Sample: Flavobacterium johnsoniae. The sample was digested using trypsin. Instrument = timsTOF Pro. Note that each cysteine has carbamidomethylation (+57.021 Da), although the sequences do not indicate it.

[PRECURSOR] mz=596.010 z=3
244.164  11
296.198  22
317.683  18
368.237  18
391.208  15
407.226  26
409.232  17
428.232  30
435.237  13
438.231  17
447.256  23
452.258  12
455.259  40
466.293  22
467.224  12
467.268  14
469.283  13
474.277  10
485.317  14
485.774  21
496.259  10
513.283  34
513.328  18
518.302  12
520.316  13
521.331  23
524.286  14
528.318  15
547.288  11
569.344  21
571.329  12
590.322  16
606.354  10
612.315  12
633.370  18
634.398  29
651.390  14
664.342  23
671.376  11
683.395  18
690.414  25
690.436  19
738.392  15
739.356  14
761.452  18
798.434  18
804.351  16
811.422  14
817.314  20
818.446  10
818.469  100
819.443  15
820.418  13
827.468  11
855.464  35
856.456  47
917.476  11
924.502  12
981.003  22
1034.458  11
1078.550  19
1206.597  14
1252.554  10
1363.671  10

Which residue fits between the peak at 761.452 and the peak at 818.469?
Taking the difference yields 57.017, in agreement with glycine (G), residue mass 57.021.

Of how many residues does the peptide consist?
It contains 17 residues.

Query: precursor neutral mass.
1785.008 Da, from (m/z − 1.00728) × 3.

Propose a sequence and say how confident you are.
VQINLTEGLGAGILYPK, secure

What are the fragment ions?
244.164 -> y_2 +PK, 407.226 -> y_3 +Y, 520.316 -> y_4 +L, 690.414 -> y_6 +GI, 761.452 -> y_7 +A, 818.469 -> y_8 +G, 455.259 -> b_4, 798.434 -> b_7 +LTE, 855.464 -> b_8 +G, 438.231 -> b_4-NH3, 651.390 -> b_6-H2O, 590.322 -> p-NH3³⁺, 447.256 -> internal-GILY